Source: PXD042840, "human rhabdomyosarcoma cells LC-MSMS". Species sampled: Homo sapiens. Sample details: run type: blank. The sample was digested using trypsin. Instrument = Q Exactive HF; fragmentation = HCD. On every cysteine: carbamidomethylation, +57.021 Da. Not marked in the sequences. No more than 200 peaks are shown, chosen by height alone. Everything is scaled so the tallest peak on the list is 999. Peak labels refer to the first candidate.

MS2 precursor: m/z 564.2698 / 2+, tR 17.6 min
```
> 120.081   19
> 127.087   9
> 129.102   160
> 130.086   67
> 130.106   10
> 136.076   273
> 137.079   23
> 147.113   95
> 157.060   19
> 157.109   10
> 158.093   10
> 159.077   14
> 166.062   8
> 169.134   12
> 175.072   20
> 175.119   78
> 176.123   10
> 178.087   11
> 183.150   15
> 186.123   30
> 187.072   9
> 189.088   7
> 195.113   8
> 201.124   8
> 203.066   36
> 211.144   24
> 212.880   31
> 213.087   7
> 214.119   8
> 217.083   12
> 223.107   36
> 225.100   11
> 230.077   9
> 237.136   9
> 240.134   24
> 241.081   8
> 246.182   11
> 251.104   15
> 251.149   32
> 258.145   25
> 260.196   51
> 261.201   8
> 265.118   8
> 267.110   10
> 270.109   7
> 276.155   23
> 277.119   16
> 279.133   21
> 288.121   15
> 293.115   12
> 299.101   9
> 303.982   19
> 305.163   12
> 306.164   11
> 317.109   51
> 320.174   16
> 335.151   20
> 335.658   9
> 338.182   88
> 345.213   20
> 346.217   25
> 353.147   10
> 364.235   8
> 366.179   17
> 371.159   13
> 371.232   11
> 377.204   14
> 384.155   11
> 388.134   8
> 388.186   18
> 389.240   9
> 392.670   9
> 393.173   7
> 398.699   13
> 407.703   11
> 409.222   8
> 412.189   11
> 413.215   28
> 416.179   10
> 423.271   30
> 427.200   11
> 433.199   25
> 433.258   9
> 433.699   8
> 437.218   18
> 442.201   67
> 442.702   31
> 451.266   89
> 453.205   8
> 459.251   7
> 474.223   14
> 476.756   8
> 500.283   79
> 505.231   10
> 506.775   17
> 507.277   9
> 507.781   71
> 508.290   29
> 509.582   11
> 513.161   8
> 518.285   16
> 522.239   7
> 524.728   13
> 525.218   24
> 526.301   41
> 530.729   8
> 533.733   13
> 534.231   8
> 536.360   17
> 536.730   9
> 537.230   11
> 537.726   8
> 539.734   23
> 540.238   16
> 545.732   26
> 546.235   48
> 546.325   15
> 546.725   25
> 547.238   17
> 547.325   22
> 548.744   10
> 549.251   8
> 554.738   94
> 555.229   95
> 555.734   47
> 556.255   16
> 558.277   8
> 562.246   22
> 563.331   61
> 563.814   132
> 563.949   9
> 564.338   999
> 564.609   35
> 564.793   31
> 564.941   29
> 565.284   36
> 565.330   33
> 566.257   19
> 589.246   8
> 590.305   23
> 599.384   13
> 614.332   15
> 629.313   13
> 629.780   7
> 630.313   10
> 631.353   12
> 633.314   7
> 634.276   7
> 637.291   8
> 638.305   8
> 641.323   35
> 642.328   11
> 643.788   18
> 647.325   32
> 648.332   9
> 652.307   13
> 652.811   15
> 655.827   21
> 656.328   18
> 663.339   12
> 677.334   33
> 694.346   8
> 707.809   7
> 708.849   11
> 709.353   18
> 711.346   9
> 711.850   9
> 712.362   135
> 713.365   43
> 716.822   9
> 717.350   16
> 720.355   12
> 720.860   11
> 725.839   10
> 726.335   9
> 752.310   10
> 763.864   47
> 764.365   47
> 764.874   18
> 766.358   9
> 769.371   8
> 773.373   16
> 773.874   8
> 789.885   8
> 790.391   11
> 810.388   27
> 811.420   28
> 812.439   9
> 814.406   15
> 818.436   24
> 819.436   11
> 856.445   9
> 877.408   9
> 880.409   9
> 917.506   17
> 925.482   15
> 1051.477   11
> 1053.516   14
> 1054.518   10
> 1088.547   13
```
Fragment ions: 147.113 is y1, 276.155 is y2, 413.215 is y3, 526.301 is y4, 641.323 is y5, 712.362 is y6, 811.420 is y7, 925.482 is y8, 203.066 is b2, 317.109 is b3, 416.179 is b4, 129.102 is y1-H2O, 130.086 is y1-NH3, 258.145 is y2-H2O, 508.290 is y4-H2O, 694.346 is y6-H2O, 299.101 is b3-H2O, 175.072 is a2, 130.106 is y1-H2O M+1, 642.328 is y5 M+1, 713.365 is y6 M+1
Proposed sequence: SDNVADLHEK, 99%
Modifications: none; Precursor mass error: -0.4 ppm; Explained intensity: 16%; Cleavages seen: 8 of 9; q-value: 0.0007; Source protein: Proteasome subunit beta type-5 (PSMB5, P28074); Measured neutral mass: 1126.525 Da; Termini: one end was not made by the enzyme